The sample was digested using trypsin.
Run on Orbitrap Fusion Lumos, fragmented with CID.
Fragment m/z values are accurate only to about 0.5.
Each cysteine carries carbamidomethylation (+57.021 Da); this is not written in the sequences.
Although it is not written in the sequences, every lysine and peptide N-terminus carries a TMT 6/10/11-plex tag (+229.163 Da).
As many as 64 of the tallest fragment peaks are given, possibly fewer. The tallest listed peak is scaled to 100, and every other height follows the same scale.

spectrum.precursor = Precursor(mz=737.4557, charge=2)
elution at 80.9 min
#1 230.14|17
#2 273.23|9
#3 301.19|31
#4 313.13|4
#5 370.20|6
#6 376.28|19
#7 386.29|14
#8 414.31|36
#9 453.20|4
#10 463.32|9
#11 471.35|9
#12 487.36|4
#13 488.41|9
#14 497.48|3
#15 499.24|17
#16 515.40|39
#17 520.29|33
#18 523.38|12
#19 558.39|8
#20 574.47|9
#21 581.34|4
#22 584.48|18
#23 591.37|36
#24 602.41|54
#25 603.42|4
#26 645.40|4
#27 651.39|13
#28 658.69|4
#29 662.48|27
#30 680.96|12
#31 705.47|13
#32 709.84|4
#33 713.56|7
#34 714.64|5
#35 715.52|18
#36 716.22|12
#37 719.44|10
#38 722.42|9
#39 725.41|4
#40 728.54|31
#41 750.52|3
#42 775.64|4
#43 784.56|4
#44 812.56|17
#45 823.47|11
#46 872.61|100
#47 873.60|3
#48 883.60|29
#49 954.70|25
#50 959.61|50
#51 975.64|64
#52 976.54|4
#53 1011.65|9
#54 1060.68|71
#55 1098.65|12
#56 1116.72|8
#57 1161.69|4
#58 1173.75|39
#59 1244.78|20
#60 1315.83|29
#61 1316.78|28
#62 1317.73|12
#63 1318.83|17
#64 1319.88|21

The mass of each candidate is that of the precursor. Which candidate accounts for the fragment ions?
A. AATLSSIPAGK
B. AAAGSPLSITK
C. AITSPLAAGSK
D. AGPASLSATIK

C (AITSPLAAGSK).

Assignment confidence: firm, 99%
Annotated peaks: a1 at 273.23; b1 at 301.19; y1 at 376.28; a2 at 386.29; b2 at 414.31; y2 at 463.32; y8-H2O++ at 471.35; a3 at 487.36; b3-H2O at 497.48; b3 at 515.40; y3 at 520.29; a4 or y4-NH3 at 574.47; b4-H2O at 584.48; y4 at 591.37; b4 at 602.41; b4 13C at 603.42; y5-NH3 at 645.40; y5 at 662.48; prec-H2O++ at 728.54; y6 at 775.64; a6 at 784.56; b6 at 812.56; y7 at 872.61; y7 13C at 873.60; b7 at 883.60; b8 at 954.70; y8 at 959.61; b9 at 1011.65; y9 at 1060.68; b10 at 1098.65; y10 at 1173.75